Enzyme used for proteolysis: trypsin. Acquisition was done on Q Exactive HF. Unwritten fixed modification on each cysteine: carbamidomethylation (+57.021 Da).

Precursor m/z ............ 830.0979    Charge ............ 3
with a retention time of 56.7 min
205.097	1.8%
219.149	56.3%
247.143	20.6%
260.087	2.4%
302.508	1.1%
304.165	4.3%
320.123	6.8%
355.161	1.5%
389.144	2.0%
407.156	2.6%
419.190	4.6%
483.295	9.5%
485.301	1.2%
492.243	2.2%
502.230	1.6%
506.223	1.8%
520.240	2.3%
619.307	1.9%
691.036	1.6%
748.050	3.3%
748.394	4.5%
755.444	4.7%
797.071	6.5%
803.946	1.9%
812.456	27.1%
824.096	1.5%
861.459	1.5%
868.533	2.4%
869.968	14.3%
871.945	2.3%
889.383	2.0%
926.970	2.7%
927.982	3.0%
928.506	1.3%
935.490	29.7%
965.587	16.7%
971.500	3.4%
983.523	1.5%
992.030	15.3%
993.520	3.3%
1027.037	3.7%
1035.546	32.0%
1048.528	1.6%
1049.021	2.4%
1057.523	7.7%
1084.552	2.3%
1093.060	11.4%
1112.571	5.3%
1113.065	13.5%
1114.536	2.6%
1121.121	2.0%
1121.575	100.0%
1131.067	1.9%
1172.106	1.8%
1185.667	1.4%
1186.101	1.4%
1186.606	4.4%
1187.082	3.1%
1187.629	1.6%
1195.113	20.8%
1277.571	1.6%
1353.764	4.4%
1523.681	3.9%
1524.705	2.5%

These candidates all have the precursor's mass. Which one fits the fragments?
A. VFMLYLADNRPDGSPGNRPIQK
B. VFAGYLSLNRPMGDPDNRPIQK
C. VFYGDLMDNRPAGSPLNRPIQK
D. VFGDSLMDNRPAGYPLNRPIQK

D. The b and y ions that match come to 5 for A, 5 for B, 9 for C and 21 for D.

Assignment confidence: firm
Explained peaks: 205.097: FG internal; 219.149: a2; 247.143: b2; 260.087: GDS internal; 304.165: b3; 320.123: FGD internal; 407.156: FGDS internal; 419.190: b4; 483.295: y8(2+); 485.301: y4; 506.223: b5; 619.307: b6; 748.050: y20(3+); 755.444: y6; 797.071: y21(3+); 803.946: y14-NH3(2+); 812.456: y14(2+); 824.096: precursor-H2O(3+); 861.459: y15-NH3(2+); 868.533: y7; 869.968: y15(2+); 926.970: y16-NH3(2+); 935.490: y16(2+); 965.587: y8; 983.523: y17-NH3(2+); 992.030: y17(2+); 1027.037: y18-NH3(2+); 1035.546: y18(2+); 1084.552: y19-NH3(2+); 1093.060: y19(2+); 1112.571: y20-H2O(2+); 1113.065: y20-NH3(2+); 1121.575: y20(2+); 1185.667: y10; 1186.101: y21-H2O(2+); 1195.113: y21(2+); 1353.764: y12; 1523.681: b14